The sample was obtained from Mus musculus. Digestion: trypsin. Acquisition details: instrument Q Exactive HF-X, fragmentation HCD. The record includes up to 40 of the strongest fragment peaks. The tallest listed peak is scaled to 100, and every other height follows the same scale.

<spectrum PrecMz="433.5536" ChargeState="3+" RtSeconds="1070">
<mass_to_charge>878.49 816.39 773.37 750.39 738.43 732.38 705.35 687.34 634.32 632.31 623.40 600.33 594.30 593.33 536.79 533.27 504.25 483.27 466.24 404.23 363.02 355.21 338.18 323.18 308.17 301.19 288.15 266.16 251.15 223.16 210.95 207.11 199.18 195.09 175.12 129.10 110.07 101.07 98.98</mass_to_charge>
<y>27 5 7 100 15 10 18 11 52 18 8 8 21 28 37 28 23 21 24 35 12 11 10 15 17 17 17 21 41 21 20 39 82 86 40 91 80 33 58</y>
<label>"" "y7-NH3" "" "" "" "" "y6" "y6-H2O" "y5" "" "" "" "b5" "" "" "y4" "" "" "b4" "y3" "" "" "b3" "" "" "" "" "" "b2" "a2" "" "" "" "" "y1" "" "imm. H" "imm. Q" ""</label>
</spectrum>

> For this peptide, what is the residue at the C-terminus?
Arginine, i.e. R.

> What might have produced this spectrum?
- HLSQQATETQR	secure, 99%

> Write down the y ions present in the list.
y1, y3, y4, y5 and y6.

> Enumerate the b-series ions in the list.
b2, b3, b4 and b5.